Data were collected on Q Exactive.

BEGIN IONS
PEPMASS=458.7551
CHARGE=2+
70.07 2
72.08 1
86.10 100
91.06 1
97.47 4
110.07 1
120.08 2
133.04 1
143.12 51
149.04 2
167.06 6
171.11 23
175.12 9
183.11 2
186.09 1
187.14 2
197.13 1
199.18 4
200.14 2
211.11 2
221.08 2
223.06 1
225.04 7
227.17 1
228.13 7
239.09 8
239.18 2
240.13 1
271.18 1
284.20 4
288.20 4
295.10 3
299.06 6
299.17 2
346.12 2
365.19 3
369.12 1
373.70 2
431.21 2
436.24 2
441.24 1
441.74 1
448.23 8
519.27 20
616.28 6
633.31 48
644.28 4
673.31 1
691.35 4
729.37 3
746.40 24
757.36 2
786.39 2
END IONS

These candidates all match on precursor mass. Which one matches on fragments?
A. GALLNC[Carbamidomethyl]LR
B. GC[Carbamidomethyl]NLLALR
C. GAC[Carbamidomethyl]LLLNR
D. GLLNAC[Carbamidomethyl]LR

Candidate D: GLLNAC[Carbamidomethyl]LR. Matching the b and y ions to the spectrum gives 3 for A, 2 for B, 1 for C and 9 for D.

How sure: 99%
Fragment assignments: 175.12 y1, 288.20 y2, 448.23 y3, 519.27 y4, 633.31 y5, 746.40 y6, 373.70 y6(2+), 171.11 b2, 284.20 b3, 271.18 y2-NH3, 431.21 y3-NH3, 616.28 y5-NH3, 729.37 y6-NH3, 365.19 y6-NH3(2+), 143.12 a2, 186.09 int(NA), 199.18 int(LL-CO), 200.14 int(LN-CO), 227.17 int(LL), 228.13 int(LN), 299.17 int(LNA), 346.12 int(NAC[Carbamidomethyl]), 86.10 imm. L/I, 133.04 imm. C(cam)